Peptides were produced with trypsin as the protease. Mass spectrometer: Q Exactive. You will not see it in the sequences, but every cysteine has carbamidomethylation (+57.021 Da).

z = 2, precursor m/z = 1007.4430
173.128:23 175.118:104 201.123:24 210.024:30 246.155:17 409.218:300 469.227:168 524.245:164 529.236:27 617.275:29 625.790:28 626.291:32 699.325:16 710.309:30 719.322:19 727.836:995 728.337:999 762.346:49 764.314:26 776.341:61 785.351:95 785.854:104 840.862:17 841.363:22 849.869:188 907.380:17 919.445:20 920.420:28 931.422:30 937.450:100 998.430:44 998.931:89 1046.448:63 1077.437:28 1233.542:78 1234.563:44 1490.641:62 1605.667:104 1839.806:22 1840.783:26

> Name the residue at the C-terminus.
Arginine, written R.

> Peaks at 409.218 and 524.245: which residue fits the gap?
Taking the difference yields 115.027, in agreement with aspartate (D), residue mass 115.027.

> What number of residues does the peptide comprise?
Its length is 18 residues.

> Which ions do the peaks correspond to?
  175.118 y1
  246.155 y2
  409.218 y3
  524.245 y4
  710.309 y6
  937.450 y8
  625.790 y11^2
  699.325 y12^2
  727.836 y13^2
  785.351 y14^2
  849.869 y15^2
  907.380 y16^2
  201.123 b2
  764.314 b7
  1077.437 b10
  1490.641 b14
  1605.667 b15
  919.445 y8-H2O
  920.420 y8-NH3
  1233.542 y11-NH3
  617.275 y11-NH3^2
  719.322 y13-NH3^2
  776.341 y14-H2O^2
  840.862 y15-H2O^2
  841.363 y15-NH3^2
  173.128 a2
  998.430 p-H2O^2
  998.931 p-NH3^2
  626.291 y11^2+i
  728.337 y13^2+i
  785.854 y14^2+i

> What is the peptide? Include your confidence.
SLDEN(deam)GFPTDARADDYAR
Posterior probability: 0.99

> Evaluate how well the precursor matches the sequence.
m/z calculated: 1007.4429. Resulting error: +0.1 ppm.

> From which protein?
Mitochondrial SSU ribosomal protein (ECC02_002768, A0A7J6YC73, Trypanosoma cruzi), residues 685 to 702 (not unique: other genes encoding it, 2).